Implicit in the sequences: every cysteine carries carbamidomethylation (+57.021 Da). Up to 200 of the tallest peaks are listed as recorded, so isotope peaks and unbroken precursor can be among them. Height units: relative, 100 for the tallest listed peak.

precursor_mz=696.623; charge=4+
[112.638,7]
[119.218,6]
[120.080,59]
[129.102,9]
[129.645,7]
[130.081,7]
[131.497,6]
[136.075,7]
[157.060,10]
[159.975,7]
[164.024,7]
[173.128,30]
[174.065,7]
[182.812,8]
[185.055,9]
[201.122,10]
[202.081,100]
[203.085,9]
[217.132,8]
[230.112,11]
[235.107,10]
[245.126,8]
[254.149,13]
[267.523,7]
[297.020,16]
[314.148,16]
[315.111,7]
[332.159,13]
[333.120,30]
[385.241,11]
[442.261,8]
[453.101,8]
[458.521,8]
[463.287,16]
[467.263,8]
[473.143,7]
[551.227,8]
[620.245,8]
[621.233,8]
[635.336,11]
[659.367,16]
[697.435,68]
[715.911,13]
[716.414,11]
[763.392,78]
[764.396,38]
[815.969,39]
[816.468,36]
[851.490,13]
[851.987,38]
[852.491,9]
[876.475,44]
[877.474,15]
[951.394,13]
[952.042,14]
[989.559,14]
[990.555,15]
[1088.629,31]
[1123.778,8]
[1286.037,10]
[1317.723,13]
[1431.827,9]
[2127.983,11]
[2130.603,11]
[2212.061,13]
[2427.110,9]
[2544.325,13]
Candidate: SNMAFSPFSIASLLTQVLLGAGDSTKK 99%
Modifications: none | Theoretical neutral mass: 2782.4575 Da | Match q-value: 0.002 | From protein: Serpin family G member 1 (SERPING1, F7CZW9) | Species: Equus caballus | Measured neutral mass: 2782.463 Da | Residues the ladder does not order: S1-N2, A4-F5, S6-I10, S12-L13, T15-Q16, G20-A21, G22-D23, S24-K27
What each peak is:
- y4, 463.287
- y6 +GD, 635.336
- y8 +GA, 763.392
- y9 +L, 876.475
- y10 +L, 989.559
- y11 +V, 1088.629
- y13 +TQ, 1317.723
- y13++, 659.367
- y14++ +L, 715.911
- y16++ +SL, 815.969
- y17++ +A, 851.490
- b2 +SN, 202.081
- b3 +M, 333.120
- b5 +AF, 551.227
- y1-H2O, 129.102
- b2-NH3, 185.055
- b3-H2O, 315.111
- b6-H2O, 620.245
- b6-NH3, 621.233
- b9-H2O, 951.394
- internal SI-CO, 173.128
- internal SI, 201.122
- internal MA, 203.085
- internal PF-CO, 217.132
- internal TQ, 230.112
- internal FS, 235.107
- internal PF, 245.126
- internal FSP-H2O, 314.148
- internal FSP, 332.159
- internal IASL, 385.241
- internal LTQV, 442.261
- immonium F, 120.080
- y14++ iso1, 716.414
- y8 iso1, 764.396
- y16++ iso1, 816.468
- y9 iso1, 877.474
- y10 iso1, 990.555

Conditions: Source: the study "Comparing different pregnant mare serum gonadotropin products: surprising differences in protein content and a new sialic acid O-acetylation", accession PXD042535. The analysed material came from Equus caballus. The sample: material: pregnant mare serum gonadotropin product; product: company A. Digestion of the proteins employed trypsin. Instrument used: Q Exactive.